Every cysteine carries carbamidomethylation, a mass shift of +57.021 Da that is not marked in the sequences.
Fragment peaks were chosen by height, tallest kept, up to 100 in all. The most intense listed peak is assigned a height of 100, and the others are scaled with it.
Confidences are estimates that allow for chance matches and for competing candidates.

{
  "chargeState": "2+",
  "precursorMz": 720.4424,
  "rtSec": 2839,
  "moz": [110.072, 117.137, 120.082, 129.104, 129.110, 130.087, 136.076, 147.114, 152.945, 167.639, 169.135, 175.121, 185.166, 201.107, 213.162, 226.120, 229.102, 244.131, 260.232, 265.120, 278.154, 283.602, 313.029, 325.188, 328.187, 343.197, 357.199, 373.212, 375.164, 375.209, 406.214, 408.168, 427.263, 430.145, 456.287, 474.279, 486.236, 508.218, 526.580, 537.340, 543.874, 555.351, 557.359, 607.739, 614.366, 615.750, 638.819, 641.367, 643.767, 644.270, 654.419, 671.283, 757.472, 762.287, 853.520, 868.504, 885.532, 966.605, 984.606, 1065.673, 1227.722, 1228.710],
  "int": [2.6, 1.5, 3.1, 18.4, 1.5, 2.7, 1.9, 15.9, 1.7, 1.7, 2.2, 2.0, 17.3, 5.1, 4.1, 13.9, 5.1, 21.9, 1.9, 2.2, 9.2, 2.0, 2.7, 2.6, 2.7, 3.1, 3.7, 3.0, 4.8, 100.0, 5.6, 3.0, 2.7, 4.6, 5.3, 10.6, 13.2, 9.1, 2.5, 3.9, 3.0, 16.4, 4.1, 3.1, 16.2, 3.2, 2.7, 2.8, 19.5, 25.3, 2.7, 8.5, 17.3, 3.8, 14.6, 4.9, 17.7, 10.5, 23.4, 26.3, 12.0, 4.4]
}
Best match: IVDKVQGLLVPMK 99%
Chemical formula: C66H118N16O17S
Precursor mass error: +8.4 ppm
Backbone bonds with an ion: 10 of 12
Taxon: Homo sapiens
Stretches of unproven order: I1-V2, G7-L8
Marked peaks: y1-H2O+ (129.104), y1-NH3+ (130.087), y1+ (147.114), a2+ (185.166), int. PM-CO (201.107), b2+ (213.162), int. PM (229.102), int. DK (244.131), y2+ (278.154), b3+ (328.187), y3-H2O+ (357.199), y3+ (375.209), b8++ (427.263), b4+ (456.287), y4+ (474.279), b5-H2O+ (537.340), b5+ (555.351), y11++ (614.366), y7+ (757.472), b8+ (853.520), y8-NH3+ (868.504), y8+ (885.532), b9+ (966.605), y9+ (984.606), b10+ (1065.673), y11+ (1227.722)

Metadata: The sample under study is from Homo sapiens. The proteins had been digested by trypsin. The spectra were recorded with HCD fragmentation.